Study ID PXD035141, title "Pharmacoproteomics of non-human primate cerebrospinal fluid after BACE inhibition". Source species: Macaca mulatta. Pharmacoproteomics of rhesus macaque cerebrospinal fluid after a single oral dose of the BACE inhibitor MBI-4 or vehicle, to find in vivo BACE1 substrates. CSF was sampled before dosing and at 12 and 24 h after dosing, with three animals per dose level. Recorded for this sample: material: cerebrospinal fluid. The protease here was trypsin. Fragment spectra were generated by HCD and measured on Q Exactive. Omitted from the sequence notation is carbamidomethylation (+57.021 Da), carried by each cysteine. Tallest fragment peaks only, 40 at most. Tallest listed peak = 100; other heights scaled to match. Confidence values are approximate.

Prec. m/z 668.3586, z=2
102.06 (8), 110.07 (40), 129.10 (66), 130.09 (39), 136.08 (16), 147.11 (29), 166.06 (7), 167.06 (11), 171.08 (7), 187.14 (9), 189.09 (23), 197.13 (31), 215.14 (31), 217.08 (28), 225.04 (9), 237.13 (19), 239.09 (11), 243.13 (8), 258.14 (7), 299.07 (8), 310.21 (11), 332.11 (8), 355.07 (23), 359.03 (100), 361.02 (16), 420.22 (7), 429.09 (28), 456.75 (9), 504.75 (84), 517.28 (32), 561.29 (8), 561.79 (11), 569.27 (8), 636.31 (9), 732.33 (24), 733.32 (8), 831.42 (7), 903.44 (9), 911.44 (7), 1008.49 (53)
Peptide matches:
1. LTLPQEHPCLK 99%
Modifications: only the fixed ones
Elemental formula: C59H98N16O17S
Monoisotopic mass: 1334.7017 Da
Precursor mass error: +0.7 ppm
Share of listed intensity explained: 52%
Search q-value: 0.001
Neutral mass: 1334.703 Da
Order not fixed by the main ion series: L1-T2, Q5-H7, C9-L10
Matched peaks:
  147.11 y1+
  420.22 y3+
  517.28 y4+
  911.44 y7+
  1008.49 y8+
  504.75 y8++
  561.29 y9++
  215.14 b2+
  129.10 y1-H2O+
  130.09 y1-NH3+
  197.13 b2-H2O+
  310.21 b3-H2O+
  187.14 a2+
  102.06 imm. E
  110.07 imm. H